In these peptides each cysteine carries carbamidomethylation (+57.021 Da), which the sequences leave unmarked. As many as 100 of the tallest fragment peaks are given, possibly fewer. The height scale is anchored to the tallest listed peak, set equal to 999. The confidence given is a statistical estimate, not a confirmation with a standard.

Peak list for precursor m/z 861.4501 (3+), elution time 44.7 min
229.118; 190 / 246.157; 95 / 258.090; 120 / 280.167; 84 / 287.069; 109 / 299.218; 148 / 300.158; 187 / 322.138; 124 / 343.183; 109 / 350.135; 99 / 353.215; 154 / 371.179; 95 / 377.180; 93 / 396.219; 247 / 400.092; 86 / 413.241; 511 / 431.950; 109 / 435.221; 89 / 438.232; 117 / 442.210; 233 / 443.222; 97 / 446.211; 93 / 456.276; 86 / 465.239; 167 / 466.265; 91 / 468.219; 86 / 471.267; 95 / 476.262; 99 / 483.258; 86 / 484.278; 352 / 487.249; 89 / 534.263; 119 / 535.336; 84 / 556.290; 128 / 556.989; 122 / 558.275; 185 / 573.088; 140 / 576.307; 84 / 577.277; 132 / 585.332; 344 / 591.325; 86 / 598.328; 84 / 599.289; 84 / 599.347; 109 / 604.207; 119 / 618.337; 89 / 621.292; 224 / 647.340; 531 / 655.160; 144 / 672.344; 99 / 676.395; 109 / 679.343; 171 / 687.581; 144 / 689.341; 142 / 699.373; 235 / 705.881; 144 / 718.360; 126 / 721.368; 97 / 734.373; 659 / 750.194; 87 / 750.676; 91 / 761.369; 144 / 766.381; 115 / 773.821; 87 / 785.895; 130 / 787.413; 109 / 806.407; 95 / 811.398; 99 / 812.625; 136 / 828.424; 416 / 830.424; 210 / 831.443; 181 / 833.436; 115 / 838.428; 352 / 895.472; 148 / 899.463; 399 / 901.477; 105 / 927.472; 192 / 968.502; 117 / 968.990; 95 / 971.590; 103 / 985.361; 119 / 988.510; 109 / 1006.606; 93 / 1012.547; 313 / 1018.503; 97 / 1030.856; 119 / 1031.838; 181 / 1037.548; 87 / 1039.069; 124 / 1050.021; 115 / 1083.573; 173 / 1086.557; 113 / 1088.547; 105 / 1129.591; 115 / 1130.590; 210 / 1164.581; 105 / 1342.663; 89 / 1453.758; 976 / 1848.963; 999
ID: DLALAYSPGVAAPCIAIAENPELAR
Posterior probability: 0.50
Also possible: DLALAYSPGVAAPCLAIAENPELAR, probability 0.50
The sequence fits with Ile and with Leu.
Precursor neutral mass: 2581.328 Da
Annotated peaks (first sequence): 1848.963 [y18], 1453.758 [y13], 734.373 [b7], 647.340 [b6], 413.241 [b4], 828.424 [y7], 899.463 [y8], 484.278 [b5], 585.332 [y5], 1012.547 [y9], 699.373 [y6], 442.210 [internal-APCI], 229.118 [b2], 300.158 [b3], 1083.573 [y10], 322.138 [internal-AYS], 258.090 [internal-PC], 968.502 [y19^2], 1050.021 [y20^2], 1129.591 [b12], 811.398 [y7-NH3], 246.157 [y2], 466.265 [b5-H2O]

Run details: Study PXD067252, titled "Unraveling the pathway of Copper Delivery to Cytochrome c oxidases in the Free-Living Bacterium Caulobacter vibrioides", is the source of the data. Organism(s): Caulobacter vibrioides NA1000. The sample: strain: NA1000; material: whole cells. The proteins had been digested by trypsin. Tandem mass spectra were obtained on timsTOF Pro.